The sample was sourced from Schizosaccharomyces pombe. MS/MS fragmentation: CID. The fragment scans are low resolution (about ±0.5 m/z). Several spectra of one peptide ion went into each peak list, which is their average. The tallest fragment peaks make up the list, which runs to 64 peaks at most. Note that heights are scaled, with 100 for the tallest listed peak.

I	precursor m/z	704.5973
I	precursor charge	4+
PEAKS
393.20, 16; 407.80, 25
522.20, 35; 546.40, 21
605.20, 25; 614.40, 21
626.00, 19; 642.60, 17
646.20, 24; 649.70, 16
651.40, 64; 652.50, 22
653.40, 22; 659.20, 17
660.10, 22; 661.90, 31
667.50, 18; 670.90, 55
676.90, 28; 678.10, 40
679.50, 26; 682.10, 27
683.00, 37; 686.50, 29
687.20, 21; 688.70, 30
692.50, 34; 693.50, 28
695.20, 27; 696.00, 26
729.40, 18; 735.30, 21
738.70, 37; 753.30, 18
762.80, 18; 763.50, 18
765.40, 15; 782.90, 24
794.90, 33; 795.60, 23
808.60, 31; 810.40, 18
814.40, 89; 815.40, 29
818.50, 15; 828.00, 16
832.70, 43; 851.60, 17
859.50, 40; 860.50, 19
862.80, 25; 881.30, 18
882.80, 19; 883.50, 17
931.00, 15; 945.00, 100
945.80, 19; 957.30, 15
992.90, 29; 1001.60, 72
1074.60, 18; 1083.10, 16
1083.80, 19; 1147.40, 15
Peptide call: LDKYDVDEIAEIAIENGLYEEAFR (highly likely)
Mods: none
Explained intensity: 37%
Bonds covered: 10 of 23
From protein: Probable clathrin heavy chain (chc1, Q10161)
Protein positions: 1043-1066
Peak identities: 393.20 -> y3, 522.20 -> y4, 651.40 -> y5, 814.40 -> y6, 670.90 -> y11++, 762.80 -> y13++, 546.40 -> b9++, 738.70 -> b13++, 794.90 -> b14++, 859.50 -> b15++, 945.00 -> b17++, 1001.60 -> b18++, 1083.10 -> b19++, 652.50 -> y5 13C, 815.40 -> y6 13C